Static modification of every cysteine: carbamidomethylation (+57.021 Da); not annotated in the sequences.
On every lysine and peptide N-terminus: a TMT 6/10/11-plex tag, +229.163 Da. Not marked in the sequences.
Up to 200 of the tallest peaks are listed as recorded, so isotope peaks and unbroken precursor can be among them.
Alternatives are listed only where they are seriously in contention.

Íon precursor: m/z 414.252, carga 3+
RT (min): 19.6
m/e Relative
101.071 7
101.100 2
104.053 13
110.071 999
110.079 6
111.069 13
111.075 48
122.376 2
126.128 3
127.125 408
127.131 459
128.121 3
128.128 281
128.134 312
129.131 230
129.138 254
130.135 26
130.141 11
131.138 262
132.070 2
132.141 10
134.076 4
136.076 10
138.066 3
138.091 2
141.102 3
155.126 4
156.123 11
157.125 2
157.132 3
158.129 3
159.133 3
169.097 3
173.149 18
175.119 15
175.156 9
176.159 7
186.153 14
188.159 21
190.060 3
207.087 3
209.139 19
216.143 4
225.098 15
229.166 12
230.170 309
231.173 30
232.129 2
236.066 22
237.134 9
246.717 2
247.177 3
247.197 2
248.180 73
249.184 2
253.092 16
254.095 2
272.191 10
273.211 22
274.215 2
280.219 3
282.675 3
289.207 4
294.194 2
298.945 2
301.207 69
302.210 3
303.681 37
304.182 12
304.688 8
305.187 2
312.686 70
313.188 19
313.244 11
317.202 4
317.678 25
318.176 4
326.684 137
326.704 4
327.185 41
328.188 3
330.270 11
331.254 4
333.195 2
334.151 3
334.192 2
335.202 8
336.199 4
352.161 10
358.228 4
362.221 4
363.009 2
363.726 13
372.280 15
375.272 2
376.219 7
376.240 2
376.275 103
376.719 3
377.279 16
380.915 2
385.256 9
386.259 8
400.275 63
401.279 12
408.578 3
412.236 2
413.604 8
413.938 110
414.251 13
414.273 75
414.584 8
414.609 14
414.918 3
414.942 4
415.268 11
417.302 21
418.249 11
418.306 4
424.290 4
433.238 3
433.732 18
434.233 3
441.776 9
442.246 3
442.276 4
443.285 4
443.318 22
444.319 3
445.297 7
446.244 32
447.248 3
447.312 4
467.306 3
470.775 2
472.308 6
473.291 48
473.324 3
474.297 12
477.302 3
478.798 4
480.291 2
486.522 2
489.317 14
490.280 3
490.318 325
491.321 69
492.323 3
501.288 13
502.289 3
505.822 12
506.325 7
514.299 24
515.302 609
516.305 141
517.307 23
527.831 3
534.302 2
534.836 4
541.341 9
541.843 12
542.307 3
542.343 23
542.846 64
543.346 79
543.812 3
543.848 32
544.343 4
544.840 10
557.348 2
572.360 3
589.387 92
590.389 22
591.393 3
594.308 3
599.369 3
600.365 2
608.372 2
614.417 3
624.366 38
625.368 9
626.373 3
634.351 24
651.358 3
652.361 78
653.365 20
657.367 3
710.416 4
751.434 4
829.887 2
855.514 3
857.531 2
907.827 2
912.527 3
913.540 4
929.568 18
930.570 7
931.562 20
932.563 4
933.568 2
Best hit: AVDHVNK (confident)
PTMs: only the fixed ones | Elemental formula: C49[13C]8H95N13[15N]2O15 | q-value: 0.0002 | Source protein: Beta-enolase (ENO3, A0A669C1U1) | Protein's organism: Oreochromis niloticus | Measured neutral mass: 1239.734 Da | Residues whose order the peaks leave open: none
What each peak is: H immonium at 110.071, H immonium+i at 111.075, reporter ion at 126.128, reporter ion at 127.125, reporter ion at 127.131, reporter ion at 128.121, reporter ion at 128.128, reporter ion at 128.134, reporter ion at 129.131, reporter ion at 129.138, reporter ion at 130.135, reporter ion at 130.141, reporter ion at 131.138, reporter ion+i at 132.141, internal HV-28 at 209.139, internal DH-28 at 225.098, tag ion at 230.170, tag ion+i at 231.173, internal HV at 237.134, internal DH at 253.092, internal DH+i at 254.095, a1 at 273.211, a1+i at 274.215, b1 at 301.207, b1+i at 302.210, b4-18(2+) at 317.678, b4(2+) at 326.684, b4(2+)+i at 327.185, internal VDH at 352.161, y4(2+) at 363.726, a2 at 372.280, b5(2+) at 376.219, y1 at 376.275, b5(2+)+i at 376.719, y1+i at 377.279, b2 at 400.275, b2+i at 401.279, p-17(3+) at 408.578, y5-18(2+) at 412.236, p(3+) at 414.251, p(3+)+i at 414.584, p(3+)+2i at 414.918, b6(2+) at 433.238, y6(2+) at 470.775, y2-18 at 472.308, y2-17 at 473.291, y2-17+i at 474.297, y2 at 490.318, y2+i at 491.321, y2+2i at 492.323, b3 at 515.302, b3+i at 516.305, b3+2i at 517.307, y3-17 at 572.360, y3 at 589.387, y3+i at 590.389, y3+2i at 591.393, a4 at 624.366, a4+i at 625.368, a4+2i at 626.373, b4-18 at 634.351, b4 at 652.361, b4+i at 653.365, b5 at 751.434

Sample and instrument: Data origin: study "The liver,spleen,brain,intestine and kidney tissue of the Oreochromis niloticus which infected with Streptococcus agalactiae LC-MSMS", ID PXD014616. The material is from Oreochromis niloticus niloticus. The sample: fraction: 10. The proteins underwent trypsin digestion. The spectra come from Q Exactive, and fragmentation was by HCD.